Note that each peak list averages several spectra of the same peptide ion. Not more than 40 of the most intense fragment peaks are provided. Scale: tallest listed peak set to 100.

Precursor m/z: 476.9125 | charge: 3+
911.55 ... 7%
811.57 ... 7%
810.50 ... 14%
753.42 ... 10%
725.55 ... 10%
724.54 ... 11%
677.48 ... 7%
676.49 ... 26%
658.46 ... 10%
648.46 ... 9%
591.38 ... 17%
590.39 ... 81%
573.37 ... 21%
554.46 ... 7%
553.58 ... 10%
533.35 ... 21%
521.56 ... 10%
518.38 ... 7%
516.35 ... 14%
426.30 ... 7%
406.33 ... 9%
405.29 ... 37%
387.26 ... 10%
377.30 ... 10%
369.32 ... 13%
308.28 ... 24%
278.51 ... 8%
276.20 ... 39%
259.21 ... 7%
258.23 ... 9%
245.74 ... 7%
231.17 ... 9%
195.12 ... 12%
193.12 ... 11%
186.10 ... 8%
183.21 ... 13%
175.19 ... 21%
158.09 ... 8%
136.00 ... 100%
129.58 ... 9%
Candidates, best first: {"IGHPITGYGQETR": "99%"}
Modifications: none
Calculated mass: 1427.7157 Da
Intensity explained: 74%
Annotated peaks: immonium Y 136.00; y1-NH3 158.09; y1 175.19; y2-H2O 258.23; y2 276.20; b3 308.28; y6^2+ or a4 377.30; b4-H2O or y3-H2O 387.26; y3 or b4 405.29; y4-NH3 516.35; b5 518.38; y4 533.35; y5-NH3 573.37; y5 590.39; y5 isotope 591.38; y12^2+ or b7-H2O 658.46; b7 676.49; b7 isotope 677.48; y6 753.42; y7 810.50; y7 isotope 811.57; y8 911.55

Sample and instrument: Biological source: Zea mays. The experiment used HCD for fragmentation. Fragment m/z values are accurate only to about 0.5.